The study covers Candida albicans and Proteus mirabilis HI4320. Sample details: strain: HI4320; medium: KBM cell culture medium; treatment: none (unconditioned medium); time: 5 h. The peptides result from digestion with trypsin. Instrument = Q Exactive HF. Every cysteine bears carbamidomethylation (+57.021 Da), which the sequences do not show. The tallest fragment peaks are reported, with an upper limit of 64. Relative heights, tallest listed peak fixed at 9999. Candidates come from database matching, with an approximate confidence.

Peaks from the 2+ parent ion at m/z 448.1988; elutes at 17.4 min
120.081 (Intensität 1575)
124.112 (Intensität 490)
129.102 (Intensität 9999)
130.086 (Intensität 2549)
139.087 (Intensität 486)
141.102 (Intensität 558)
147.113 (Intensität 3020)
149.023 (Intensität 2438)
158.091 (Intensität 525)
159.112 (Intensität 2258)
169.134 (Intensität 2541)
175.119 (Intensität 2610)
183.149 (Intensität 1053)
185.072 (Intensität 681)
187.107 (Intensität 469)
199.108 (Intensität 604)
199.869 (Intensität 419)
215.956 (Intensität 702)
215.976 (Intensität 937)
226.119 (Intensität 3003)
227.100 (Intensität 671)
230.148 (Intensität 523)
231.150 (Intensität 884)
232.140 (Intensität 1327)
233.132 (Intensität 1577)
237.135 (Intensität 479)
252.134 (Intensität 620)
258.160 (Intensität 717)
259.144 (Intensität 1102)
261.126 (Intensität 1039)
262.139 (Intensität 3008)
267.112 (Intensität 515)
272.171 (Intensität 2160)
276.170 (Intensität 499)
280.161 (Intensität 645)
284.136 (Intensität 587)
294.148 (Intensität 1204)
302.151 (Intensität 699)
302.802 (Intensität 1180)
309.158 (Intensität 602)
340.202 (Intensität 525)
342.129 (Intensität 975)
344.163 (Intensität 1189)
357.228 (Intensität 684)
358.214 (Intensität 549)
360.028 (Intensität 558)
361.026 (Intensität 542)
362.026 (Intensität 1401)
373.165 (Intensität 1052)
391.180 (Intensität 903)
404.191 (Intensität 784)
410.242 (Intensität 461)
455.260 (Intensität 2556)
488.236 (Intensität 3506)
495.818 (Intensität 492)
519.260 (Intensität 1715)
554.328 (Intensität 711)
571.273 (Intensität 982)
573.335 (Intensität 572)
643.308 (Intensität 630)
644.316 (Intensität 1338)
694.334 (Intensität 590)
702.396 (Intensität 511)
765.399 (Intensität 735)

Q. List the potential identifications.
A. {"M[+15.9949]LM[+15.9949]PEDK": "firm, 99%"}

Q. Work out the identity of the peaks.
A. [(129.10, "y1-18"), (130.09, "y1-17"), (147.11, "y1"), (233.13, "a2"), (261.13, "b2"), (262.14, "y2"), (342.13, "int. PED"), (344.16, "b3-64"), (391.18, "y3"), (488.24, "y4"), (571.27, "y5-64")]